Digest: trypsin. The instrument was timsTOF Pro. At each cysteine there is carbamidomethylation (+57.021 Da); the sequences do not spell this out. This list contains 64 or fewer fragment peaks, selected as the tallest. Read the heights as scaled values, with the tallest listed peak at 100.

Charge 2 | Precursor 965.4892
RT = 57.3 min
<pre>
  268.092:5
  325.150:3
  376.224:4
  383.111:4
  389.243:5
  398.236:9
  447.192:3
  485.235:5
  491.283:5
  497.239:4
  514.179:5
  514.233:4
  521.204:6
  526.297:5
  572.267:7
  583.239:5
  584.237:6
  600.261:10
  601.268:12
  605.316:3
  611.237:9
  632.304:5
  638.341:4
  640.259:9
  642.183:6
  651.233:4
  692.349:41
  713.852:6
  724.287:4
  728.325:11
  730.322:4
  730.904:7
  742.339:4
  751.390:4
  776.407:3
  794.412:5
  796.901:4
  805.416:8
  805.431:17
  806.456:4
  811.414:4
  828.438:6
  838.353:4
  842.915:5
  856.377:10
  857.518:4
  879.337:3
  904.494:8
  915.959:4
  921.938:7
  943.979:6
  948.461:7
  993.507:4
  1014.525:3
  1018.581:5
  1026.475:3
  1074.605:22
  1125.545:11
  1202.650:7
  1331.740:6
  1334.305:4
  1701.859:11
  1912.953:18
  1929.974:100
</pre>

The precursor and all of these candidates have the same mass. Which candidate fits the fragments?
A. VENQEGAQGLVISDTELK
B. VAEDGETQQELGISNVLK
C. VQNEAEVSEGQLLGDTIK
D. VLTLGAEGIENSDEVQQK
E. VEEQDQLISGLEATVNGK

A fits best. Matched b and y ion counts: 15 for A, 1 for B, 1 for C, 1 for D and 2 for E.

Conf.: 99%
Identified fragments: 325.150 (b3-H2O); 389.243 (y3); 398.236 (internal-QGLV); 572.267 (a5); 583.239 (b5-NH3); 600.261 (b5); 605.316 (y5); 640.259 (b6-NH3); 692.349 (y6); 728.325 (b7); 794.412 (y15 2+); 805.431 (y7); 838.353 (b8-H2O); 842.915 (y16-NH3 2+); 856.377 (b8); 904.494 (y8); 915.959 (y17 2+); 1026.475 (b10); 1074.605 (y10); 1125.545 (b11); 1202.650 (y11); 1701.859 (y16); 1929.974 (prec)